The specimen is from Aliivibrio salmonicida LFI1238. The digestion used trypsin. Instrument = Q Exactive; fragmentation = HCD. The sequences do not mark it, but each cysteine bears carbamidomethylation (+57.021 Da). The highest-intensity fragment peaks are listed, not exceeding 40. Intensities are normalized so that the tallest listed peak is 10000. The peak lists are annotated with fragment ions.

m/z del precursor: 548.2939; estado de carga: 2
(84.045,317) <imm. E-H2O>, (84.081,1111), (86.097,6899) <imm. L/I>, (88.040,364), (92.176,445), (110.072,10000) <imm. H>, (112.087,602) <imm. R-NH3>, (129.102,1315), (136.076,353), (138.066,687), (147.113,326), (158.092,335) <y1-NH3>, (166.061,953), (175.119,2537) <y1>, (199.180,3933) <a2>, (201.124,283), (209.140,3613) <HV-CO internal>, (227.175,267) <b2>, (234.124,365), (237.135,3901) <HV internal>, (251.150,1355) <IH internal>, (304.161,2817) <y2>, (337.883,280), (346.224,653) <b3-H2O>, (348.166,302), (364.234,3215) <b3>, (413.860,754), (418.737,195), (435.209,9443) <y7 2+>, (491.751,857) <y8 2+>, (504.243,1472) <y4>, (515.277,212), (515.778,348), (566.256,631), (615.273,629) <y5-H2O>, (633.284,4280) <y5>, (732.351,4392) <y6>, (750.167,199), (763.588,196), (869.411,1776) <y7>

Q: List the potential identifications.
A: IIHVEAEER
How sure: 99%
Close rivals: none close

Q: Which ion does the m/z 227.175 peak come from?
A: Peak at m/z 227.175, assigned b2: the first 2 residues (II), charge 1+.

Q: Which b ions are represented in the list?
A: b2 and b3.